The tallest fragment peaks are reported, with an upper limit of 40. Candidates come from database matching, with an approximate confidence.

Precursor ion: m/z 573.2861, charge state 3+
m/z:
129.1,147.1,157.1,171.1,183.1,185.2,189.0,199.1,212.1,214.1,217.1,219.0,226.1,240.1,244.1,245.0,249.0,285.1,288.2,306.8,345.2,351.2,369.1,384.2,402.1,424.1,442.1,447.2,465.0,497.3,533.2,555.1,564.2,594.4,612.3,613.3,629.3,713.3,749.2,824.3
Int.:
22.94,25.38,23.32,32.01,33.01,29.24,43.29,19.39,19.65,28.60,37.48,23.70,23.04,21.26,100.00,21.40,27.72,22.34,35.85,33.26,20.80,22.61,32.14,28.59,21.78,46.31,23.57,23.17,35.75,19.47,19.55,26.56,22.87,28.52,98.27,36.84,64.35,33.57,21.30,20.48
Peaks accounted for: y1-H2O 129.1; y1 147.1; a2 189.0; b2 217.1; y2-H2O 226.1; y2 244.1; y6^2 306.8; y3 345.2; y4-H2O 384.2; y4 402.1; b4-H2O 447.2; b4 465.0; y5-H2O 497.3; b5 564.2; y6-H2O 594.4; y6 612.3; y6 isotope 613.3; y7 713.3; b7 749.2
Best candidate: SETM(ox)VNAQQTPLGTPK
Match confidence: almost certain
Modified residues: oxidation on M4 | Formula: C71H120N20O27S | From protein: Paralemmin-1 (Palm, Q920Q0) | Position in protein: 132-147 | Observed mass: 1716.836 Da

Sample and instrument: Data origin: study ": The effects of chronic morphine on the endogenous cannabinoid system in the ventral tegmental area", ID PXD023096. The sample was obtained from Rattus norvegicus. The sample: strain: Sprague Dawley; material: ventral tegmental area tissue; extract: RIPA lysate, SDS-PAGE in-gel trypsin digest. Mass spectrometer: Orbitrap Fusion Lumos. Fragment masses are of low resolution, good to about 0.5 m/z.